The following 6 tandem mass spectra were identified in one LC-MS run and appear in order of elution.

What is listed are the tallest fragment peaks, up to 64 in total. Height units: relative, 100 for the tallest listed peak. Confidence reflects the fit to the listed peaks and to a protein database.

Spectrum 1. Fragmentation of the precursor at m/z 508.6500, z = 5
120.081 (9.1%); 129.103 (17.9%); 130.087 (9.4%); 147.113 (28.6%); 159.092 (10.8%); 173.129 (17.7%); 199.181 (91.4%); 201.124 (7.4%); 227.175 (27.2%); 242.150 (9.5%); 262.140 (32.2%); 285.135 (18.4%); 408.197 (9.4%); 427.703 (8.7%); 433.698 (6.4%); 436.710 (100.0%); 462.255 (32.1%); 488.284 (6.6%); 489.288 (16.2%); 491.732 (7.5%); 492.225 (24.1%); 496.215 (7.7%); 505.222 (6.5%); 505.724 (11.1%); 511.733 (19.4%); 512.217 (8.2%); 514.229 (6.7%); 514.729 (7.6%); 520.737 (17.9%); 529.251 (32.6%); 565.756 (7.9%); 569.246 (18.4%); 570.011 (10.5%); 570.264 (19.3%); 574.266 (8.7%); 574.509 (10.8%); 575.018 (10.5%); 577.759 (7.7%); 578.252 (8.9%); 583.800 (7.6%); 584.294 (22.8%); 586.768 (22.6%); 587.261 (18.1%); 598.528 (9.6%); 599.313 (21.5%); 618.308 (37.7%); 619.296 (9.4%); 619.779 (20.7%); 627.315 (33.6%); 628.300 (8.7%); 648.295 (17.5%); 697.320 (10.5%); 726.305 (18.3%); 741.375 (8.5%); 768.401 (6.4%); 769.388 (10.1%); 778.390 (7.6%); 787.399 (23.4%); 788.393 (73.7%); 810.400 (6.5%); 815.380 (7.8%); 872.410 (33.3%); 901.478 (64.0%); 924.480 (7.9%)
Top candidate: LIQFHFHWGSLDGQGSEHTVDK via the M+1 peak
Confidence: probable, 90%
Neutral mass: 2538.214 Da (M+1 peak)
Annotated peaks: 120.08 is immonium F, 129.10 is y1-H2O, 130.09 is y1-NH3, 147.11 is y1, 159.09 is immonium W, 173.13 is SL-CO internal, 199.18 is a2, 201.12 is SL internal, 227.18 is b2, 242.15 is IQ internal, 262.14 is y2, 285.14 is FH internal, 408.20 is y7++, 427.70 is y8-H2O++, 436.71 is y8++, 462.26 is y4, 491.73 is y9-H2O++, 492.23 is y9-NH3++, 520.74 is y10-NH3++, 529.25 is y10++, 577.76 is y11-H2O++, 578.25 is y11-NH3++, 583.80 is b9++, 586.77 is y11++, 599.31 is y5, 618.31 is b10-H2O++, 627.32 is b10++, 741.38 is b12++, 815.38 is y7, 872.41 is y8

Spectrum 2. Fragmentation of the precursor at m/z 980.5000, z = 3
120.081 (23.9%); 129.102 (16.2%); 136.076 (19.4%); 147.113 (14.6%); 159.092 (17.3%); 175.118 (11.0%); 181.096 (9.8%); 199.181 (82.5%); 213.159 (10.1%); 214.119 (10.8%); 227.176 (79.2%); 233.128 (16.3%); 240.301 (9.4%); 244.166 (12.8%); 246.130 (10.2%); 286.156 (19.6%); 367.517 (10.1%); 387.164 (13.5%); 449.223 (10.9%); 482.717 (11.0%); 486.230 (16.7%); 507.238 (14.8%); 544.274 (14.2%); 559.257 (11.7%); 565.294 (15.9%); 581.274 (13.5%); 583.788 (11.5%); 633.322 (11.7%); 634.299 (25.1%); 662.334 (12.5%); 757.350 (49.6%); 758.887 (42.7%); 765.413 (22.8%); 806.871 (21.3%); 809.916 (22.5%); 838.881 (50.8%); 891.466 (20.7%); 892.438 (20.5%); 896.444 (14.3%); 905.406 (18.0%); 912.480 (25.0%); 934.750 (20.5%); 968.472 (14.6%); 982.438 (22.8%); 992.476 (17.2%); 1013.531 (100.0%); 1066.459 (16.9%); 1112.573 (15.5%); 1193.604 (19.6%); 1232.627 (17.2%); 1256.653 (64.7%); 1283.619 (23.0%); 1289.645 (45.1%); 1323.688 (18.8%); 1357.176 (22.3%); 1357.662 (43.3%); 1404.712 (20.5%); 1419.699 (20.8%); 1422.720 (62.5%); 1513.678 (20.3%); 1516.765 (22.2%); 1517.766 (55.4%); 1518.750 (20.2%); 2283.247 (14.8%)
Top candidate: ILLDQGQTHSVETPYGSVTFTVYGTPK via the M+1 peak
Confidence: probable, 90%
Neutral mass: 2938.478 Da (M+1 peak)
Annotated peaks: 120.08 is immonium F, 129.10 is y1-H2O, 136.08 is immonium Y, 147.11 is y1, 199.18 is a2, 227.18 is b2, 244.17 is y2, 565.29 is y5, 758.89 is y14++, 765.41 is y7, 912.48 is y8, 1013.53 is y9, 1256.65 is y12, 1404.71 is b13-H2O, 1422.72 is b13, 1516.77 is y14, 1517.77 is y14 iso1

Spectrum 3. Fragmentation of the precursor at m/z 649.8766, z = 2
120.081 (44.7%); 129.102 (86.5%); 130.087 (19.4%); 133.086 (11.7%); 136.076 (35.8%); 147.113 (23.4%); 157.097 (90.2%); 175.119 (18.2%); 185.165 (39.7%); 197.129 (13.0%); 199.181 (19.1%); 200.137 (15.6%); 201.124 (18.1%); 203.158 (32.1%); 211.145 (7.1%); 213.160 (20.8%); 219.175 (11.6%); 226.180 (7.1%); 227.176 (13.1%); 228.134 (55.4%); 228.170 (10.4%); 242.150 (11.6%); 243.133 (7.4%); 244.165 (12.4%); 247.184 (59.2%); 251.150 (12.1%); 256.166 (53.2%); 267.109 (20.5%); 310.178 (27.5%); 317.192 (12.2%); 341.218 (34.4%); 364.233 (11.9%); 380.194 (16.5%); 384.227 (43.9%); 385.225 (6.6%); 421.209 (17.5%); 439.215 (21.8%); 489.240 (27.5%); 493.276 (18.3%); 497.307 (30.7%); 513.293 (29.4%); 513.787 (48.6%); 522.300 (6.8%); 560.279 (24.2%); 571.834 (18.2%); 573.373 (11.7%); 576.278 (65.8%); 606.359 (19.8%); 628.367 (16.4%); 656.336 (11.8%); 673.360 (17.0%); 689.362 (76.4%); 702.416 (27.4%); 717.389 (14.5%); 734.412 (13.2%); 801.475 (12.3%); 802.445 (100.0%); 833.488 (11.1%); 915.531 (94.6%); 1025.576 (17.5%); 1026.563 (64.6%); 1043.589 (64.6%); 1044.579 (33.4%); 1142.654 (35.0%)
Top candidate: [+43.0058]-LVQLILHEYK
Confidence: confident, 99%
Neutral mass: 1297.739 Da
Annotated peaks: 129.10 is a1, 130.09 is y1-NH3, 136.08 is immonium Y, 147.11 is y1, 157.10 is b1, 199.18 is LI-CO internal, 200.14 is VQ-CO internal, 227.18 is LI internal, 228.13 is VQ internal, 228.17 is a2, 242.15 is QL internal, 251.15 is LH internal, 256.17 is b2, 267.11 is HE internal, 310.18 is y2, 341.22 is VQL internal, 364.23 is ILH internal, 380.19 is LHE internal, 384.23 is b3, 421.21 is y3-H2O, 439.22 is y3, 493.28 is ILHE internal, 497.31 is b4, 513.29 is y8-H2O++, 513.79 is y8-NH3++, 522.30 is y8++, 571.83 is y9++, 576.28 is y4, 689.36 is y5, 802.45 is y6, 915.53 is y7, 1025.58 is y8-H2O, 1026.56 is y8-NH3, 1043.59 is y8, 1142.65 is y9

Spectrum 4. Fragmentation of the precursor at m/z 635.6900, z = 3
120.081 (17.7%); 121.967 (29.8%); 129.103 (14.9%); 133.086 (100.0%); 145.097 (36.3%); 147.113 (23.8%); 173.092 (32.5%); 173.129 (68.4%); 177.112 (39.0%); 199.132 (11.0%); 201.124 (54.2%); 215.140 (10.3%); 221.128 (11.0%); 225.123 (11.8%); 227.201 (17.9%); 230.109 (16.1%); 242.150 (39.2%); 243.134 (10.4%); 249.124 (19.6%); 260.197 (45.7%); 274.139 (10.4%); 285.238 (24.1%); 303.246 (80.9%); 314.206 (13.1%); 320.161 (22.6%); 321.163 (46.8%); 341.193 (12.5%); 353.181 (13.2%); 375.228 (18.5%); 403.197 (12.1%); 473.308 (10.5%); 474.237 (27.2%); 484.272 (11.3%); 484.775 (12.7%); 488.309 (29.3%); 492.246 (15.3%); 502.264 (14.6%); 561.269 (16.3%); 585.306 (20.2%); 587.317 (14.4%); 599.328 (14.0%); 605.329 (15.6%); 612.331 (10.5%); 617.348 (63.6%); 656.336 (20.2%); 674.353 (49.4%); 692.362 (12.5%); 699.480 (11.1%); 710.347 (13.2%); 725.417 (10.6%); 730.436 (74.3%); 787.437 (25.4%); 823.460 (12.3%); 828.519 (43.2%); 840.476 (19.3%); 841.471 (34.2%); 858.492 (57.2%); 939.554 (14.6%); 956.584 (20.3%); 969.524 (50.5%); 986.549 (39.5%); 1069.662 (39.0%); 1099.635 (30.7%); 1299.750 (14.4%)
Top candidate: TATFAISILQQIELDLK via the M+1 peak
Confidence: probable, 90%
Neutral mass: 1904.048 Da (M+1 peak)
Annotated peaks: 120.08 is immonium F, 129.10 is y1-H2O, 145.10 is a2, 147.11 is y1, 173.09 is b2, 173.13 is IS-CO internal, 201.12 is IS internal, 215.14 is IE-CO internal, 221.13 is TF-CO internal, 225.12 is IE-H2O internal, 242.15 is LQ internal, 243.13 is IE internal, 249.12 is TF internal, 260.20 is y2, 274.14 is b3, 314.21 is ISI internal, 320.16 is ATF internal, 375.23 is y3, 403.20 is b4-H2O, 474.24 is b5-H2O, 484.78 is y8-H2O++, 488.31 is y4, 492.25 is b5, 587.32 is b6-H2O, 605.33 is b6, 617.35 is y5, 674.35 is b7-H2O, 692.36 is b7, 730.44 is y6, 787.44 is b8-H2O, 840.48 is y7-H2O, 841.47 is y7-NH3, 858.49 is y7, 969.52 is y8-NH3, 986.55 is y8, 1099.64 is y9, 1299.75 is y11

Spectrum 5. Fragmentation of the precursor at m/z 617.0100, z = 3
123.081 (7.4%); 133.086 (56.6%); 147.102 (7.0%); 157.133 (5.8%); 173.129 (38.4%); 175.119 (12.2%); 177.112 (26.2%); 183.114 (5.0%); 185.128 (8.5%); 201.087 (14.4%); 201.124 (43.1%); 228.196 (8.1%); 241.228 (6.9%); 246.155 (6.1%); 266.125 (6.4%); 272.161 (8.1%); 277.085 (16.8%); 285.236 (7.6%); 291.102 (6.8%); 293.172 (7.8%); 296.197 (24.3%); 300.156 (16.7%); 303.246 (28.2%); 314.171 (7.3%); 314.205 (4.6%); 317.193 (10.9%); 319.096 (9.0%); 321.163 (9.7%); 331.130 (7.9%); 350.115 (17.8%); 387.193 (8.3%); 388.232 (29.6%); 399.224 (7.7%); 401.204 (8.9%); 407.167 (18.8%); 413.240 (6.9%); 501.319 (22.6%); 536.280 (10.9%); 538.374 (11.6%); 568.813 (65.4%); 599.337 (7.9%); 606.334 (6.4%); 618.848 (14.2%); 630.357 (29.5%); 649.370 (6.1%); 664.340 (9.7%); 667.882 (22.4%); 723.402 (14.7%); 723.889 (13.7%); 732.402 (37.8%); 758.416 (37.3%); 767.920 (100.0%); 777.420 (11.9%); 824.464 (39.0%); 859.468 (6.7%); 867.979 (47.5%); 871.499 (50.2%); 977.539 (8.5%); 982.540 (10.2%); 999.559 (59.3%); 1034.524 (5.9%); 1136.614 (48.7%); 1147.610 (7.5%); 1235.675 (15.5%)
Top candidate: LSIAEVVHQLQEIAAAR via the M+1 peak
Confidence: probable, 90%
Neutral mass: 1848.008 Da (M+1 peak)
Annotated peaks: 157.13 is IA-CO internal, 173.13 is a2, 175.12 is y1, 183.11 is b2-H2O, 185.13 is IA internal, 201.09 is AE internal, 201.12 is b2, 246.16 is y2, 266.13 is HQ internal, 272.16 is SIA internal, 296.20 is b3-H2O, 300.16 is AEV internal, 314.17 is IAE internal, 314.21 is b3, 317.19 is y3, 388.23 is y4, 399.22 is AEVV internal, 401.20 is SIAE internal, 413.24 is IAEV internal, 501.32 is y5, 568.81 is y10++, 630.36 is y6, 667.88 is y12++, 723.40 is y13-H2O++, 723.89 is y13-NH3++, 732.40 is y13++, 758.42 is y7, 767.92 is y14++, 824.46 is y15++, 859.47 is y16-NH3++, 867.98 is y16++, 871.50 is y8, 977.54 is b9, 982.54 is y9-NH3, 999.56 is y9, 1136.61 is y10, 1235.68 is y11

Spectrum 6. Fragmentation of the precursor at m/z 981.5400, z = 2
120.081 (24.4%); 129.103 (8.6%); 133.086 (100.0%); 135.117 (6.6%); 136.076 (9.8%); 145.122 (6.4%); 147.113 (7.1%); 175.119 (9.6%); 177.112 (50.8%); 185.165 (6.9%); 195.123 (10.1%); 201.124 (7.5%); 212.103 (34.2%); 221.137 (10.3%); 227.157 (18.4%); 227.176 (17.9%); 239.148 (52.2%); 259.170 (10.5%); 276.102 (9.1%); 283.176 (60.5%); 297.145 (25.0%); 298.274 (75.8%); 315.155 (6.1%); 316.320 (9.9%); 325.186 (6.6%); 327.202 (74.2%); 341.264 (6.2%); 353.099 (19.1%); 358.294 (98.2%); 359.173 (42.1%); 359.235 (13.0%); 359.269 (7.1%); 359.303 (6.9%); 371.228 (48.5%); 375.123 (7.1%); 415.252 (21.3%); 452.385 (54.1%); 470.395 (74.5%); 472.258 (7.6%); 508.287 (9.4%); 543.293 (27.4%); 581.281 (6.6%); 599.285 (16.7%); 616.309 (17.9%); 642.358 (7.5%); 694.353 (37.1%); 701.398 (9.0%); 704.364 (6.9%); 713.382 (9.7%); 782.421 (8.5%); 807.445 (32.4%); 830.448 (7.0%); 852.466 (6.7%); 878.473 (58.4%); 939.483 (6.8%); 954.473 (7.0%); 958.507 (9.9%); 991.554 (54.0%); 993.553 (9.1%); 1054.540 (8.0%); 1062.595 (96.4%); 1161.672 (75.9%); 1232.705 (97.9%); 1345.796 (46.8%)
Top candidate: SGLPNFLAVALALGELGYR via the M+1 peak
Confidence: probable, 90%
Neutral mass: 1961.065 Da (M+1 peak)
Annotated peaks: 120.08 is immonium F, 136.08 is immonium Y, 175.12 is y1, 325.19 is LPN internal, 359.17 is PNF internal, 472.26 is LPNF internal, 508.29 is y4, 543.29 is PNFLA internal, 599.29 is b6-NH3, 616.31 is b6, 642.36 is PNFLAV internal, 694.35 is y6, 782.42 is b8-H2O, 807.45 is y7, 852.47 is y16++, 878.47 is y8, 991.55 is y9, 1062.60 is y10, 1161.67 is y11, 1232.71 is y12, 1345.80 is y13

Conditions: The origin of the sample is Homo sapiens. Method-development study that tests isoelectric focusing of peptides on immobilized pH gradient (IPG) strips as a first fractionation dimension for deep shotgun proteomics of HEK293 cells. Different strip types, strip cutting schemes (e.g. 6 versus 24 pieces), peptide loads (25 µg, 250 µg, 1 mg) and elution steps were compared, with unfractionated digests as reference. Experimental condition: run type: fraction series; strain: HEK293; material: cells; dose: 250 µg peptide; fraction: 03. The proteins had been digested by trypsin. Ion dissociation was performed by HCD.